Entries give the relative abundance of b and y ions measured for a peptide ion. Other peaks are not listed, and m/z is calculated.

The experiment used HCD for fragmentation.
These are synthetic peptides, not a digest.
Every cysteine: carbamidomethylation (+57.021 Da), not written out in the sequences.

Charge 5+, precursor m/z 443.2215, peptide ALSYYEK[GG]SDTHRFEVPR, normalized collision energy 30
-----
• 175.12 = 60 y1
• 185.13 = 200 b2
• 272.17 = 70 y2
• 314.18 = 40 y7^3
• 347.86 = 150 y8^3
• 371.24 = 120 y3
• 402.23 = 120 y6^2
• 415.21 = 30 y10^3
• 470.76 = 210 y7^2
• 495.92 = 90 y11^3
• 521.28 = 509 y8^2
• 538.94 = 70 y12^3
• 578.80 = 260 y9^2
• 593.29 = 589 y13^3
• 622.31 = 999 y10^2
• 647.35 = 100 y5
• 647.65 = 50 y14^3
• 676.66 = 30 y15^3
• 743.38 = 669 y11^2
• 807.90 = 509 y12^2
• 889.43 = 170 y13^2
-----

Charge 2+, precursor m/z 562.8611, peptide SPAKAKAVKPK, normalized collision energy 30
-----
• 147.11 = 50 y1
• 185.09 = 230 b2
• 244.17 = 999 y2
• 256.13 = 160 b3
• 372.26 = 120 y3
• 384.22 = 200 b4
• 435.30 = 100 y8^2
• 441.28 = 130 b9^2
• 455.26 = 160 b5
• 470.82 = 210 y9^2
• 471.33 = 120 y4
• 489.81 = 160 b10^2
• 519.35 = 260 y10^2
• 542.37 = 100 y5
• 583.36 = 100 b6
• 654.39 = 140 b7
• 670.46 = 240 y6
• 741.50 = 480 y7
• 753.46 = 539 b8
• 869.59 = 120 y8
• 881.56 = 460 b9
• 940.63 = 150 y9
-----

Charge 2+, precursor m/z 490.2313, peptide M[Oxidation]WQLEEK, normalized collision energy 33
-----
• 147.11 = 999 y1
• 276.16 = 956 y2
• 334.12 = 586 b2
• 405.20 = 500 y3
• 462.18 = 413 b3
• 518.28 = 912 y4
• 575.26 = 152 b4
• 646.34 = 869 y5
• 832.42 = 478 y6
-----

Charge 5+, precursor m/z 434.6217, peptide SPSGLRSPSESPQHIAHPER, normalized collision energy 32
-----
• 175.12 = 390 y1
• 185.09 = 340 b2
• 201.11 = 579 y3^2
• 269.64 = 70 y4^2
• 287.16 = 60 y7^3
• 299.67 = 80 b6^2
• 304.16 = 230 y2
• 305.16 = 100 y5^2
• 361.70 = 130 y6^2
• 362.19 = 420 y9^3
• 391.20 = 130 y10^3
• 391.71 = 90 b8^2
• 401.21 = 999 y3
• 430.23 = 569 y7^2
• 442.23 = 50 b5
• 494.26 = 80 y8^2
• 499.75 = 180 b10^2
• 538.27 = 380 y4
• 542.79 = 410 y9^2
• 586.30 = 220 y10^2
• 598.33 = 110 b6
• 609.31 = 999 y5
• 614.32 = 60 y16^3
• 633.33 = 200 y17^3
• 650.82 = 50 y11^2
• 662.34 = 140 y18^3
• 685.36 = 240 b7
• 694.34 = 140 y12^2
• 722.39 = 460 y6
• 782.42 = 50 b8
• 816.41 = 40 b16^2
• 859.45 = 330 y7
• 998.49 = 90 b10
• 1085.52 = 40 b11
-----

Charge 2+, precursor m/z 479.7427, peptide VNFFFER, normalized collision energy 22
-----
• 175.12 = 40 y1
• 214.12 = 559 b2
• 304.16 = 60 y2
• 361.19 = 130 b3
• 373.19 = 80 y5^2
• 430.21 = 60 y6^2
• 451.23 = 470 y3
• 508.26 = 10 b4
• 598.30 = 450 y4
• 745.37 = 999 y5
• 859.41 = 340 y6
-----

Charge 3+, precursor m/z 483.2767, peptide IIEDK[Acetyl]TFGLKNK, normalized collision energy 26
-----
• 147.11 = 30 y1
• 227.18 = 140 b2
• 261.16 = 50 y2
• 389.25 = 30 y3
• 489.29 = 100 y8^2
• 546.81 = 130 y9^2
• 559.36 = 70 y5
• 611.33 = 999 y10^2
• 667.87 = 579 y11^2
• 706.42 = 70 y6
• 807.47 = 60 y7
• 1092.60 = 10 y9
-----

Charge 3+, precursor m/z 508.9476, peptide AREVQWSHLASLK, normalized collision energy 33
-----
• 147.11 = 749 y1
• 260.20 = 210 y2
• 292.66 = 40 b5^2
• 334.71 = 280 y6^2
• 347.23 = 130 y3
• 357.19 = 150 b3
• 378.22 = 150 y7^2
• 385.70 = 30 b6^2
• 418.27 = 430 y4
• 456.26 = 330 b4
• 471.26 = 60 y8^2
• 497.75 = 999 b8^2
• 531.35 = 519 y5
• 554.29 = 689 b9^2
• 584.32 = 929 b5
• 589.81 = 549 b10^2
• 633.32 = 529 b11^2
• 668.41 = 370 y6
• 755.44 = 340 y7
• 770.39 = 340 b6
• 857.43 = 629 b7
• 941.52 = 130 y8
• 994.49 = 150 b8
-----

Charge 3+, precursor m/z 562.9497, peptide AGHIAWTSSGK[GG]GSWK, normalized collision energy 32
-----
• 129.07 = 50 b2
• 147.11 = 360 y1
• 266.12 = 999 b3
• 318.67 = 110 b6^2
• 333.19 = 190 y2
• 360.20 = 210 y5^2
• 369.19 = 140 b7^2
• 379.21 = 609 b4
• 388.71 = 130 y6^2
• 420.22 = 150 y3
• 432.22 = 220 y7^2
• 450.25 = 799 b5
• 475.74 = 140 y8^2
• 477.25 = 759 y4
• 526.26 = 90 y9^2
• 619.30 = 70 y10^2
• 636.33 = 689 b6
• 719.38 = 589 y5
• 737.37 = 290 b7
• 776.40 = 919 y6
• 824.40 = 90 b8
• 863.44 = 999 y7
• 950.47 = 929 y8
• 1051.52 = 270 y9
-----

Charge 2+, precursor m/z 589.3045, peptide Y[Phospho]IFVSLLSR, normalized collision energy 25
-----
• 175.12 = 30 y1
• 262.15 = 130 y2
• 357.12 = 440 b2
• 375.24 = 130 y3
• 411.25 = 30 y7^2
• 488.32 = 120 y4
• 504.19 = 350 b3
• 575.35 = 939 y5
• 603.26 = 70 b4
• 674.42 = 500 y6
• 690.29 = 20 b5
• 821.49 = 999 y7
• 934.57 = 10 y8
-----

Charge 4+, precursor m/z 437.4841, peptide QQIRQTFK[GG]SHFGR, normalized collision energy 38
-----
• 175.12 = 360 y1
• 232.14 = 370 y2
• 258.64 = 230 y4^2
• 302.15 = 140 y5^2
• 379.21 = 999 y3
• 382.21 = 20 b8^3
• 411.22 = 30 b9^3
• 423.22 = 100 y6^2
• 451.75 = 50 b7^2
• 459.91 = 70 y10^3
• 496.76 = 50 y7^2
• 497.60 = 40 y11^3
• 516.27 = 509 y4
• 526.31 = 150 b4
• 547.28 = 50 y8^2
• 603.30 = 849 y5
• 689.36 = 110 y10^2
• 758.39 = 30 b11^2
• 845.44 = 130 y6
• 902.48 = 100 b7
• 992.51 = 20 y7
-----

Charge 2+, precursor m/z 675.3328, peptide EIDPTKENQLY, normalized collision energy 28
-----
• 182.08 = 639 y1
• 243.13 = 390 b2
• 295.17 = 539 y2
• 358.16 = 240 b3
• 397.71 = 50 y6^2
• 423.22 = 30 y3
• 455.21 = 250 b4
• 464.22 = 100 b8^2
• 496.76 = 280 y8^2
• 528.25 = 440 b9^2
• 537.27 = 30 y4
• 554.27 = 30 y9^2
• 556.26 = 40 b5
• 584.80 = 110 b10^2
• 684.36 = 30 b6
• 794.40 = 240 y6
• 895.45 = 60 y7
• 927.44 = 260 b8
• 992.50 = 999 y8
• 1055.50 = 939 b9
• 1107.53 = 769 y9
• 1168.58 = 110 b10
-----

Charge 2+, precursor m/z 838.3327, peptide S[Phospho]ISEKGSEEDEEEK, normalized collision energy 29
-----
• 147.11 = 170 y1
• 276.16 = 210 y2
• 281.09 = 60 b2
• 368.12 = 40 b3
• 405.20 = 90 y3
• 534.24 = 190 y4
• 590.25 = 200 y10^2
• 649.27 = 130 y5
• 654.78 = 130 y11^2
• 698.29 = 999 y12^2
• 754.83 = 300 y13^2
• 778.31 = 100 y6
• 907.35 = 80 y7
• 994.38 = 140 y8
• 1051.41 = 769 y9
• 1142.42 = 50 b10
• 1179.50 = 200 y10
• 1308.54 = 80 y11
• 1395.58 = 50 y12
• 1529.55 = 60 b13
-----

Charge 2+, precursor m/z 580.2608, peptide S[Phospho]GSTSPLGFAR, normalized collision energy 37
-----
• 175.12 = 220 y1
• 225.03 = 30 b2
• 246.16 = 70 y2
• 312.06 = 40 b3
• 330.70 = 110 y6^2
• 393.22 = 30 y3
• 450.25 = 270 y4
• 563.33 = 110 y5
• 660.38 = 999 y6
• 747.41 = 450 y7
• 848.46 = 300 y8
• 935.49 = 30 y9
-----

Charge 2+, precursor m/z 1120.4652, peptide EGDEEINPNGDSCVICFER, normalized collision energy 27
-----
• 175.12 = 50 y1
• 302.10 = 50 b3
• 304.16 = 40 y2
• 431.14 = 70 b4
• 451.23 = 80 y3
• 560.18 = 200 b5
• 611.26 = 280 y4
• 673.27 = 140 b6
• 724.34 = 130 y5
• 727.31 = 130 y12^2
• 784.34 = 60 y13^2
• 787.31 = 130 b7
• 823.41 = 50 y6
• 983.44 = 70 y7
• 998.41 = 10 b9
• 1070.48 = 140 y8
• 1185.50 = 30 y9
• 1242.52 = 160 y10
• 1356.57 = 70 y11
• 1453.62 = 999 y12
• 1567.66 = 470 y13
• 1680.75 = 70 y14
-----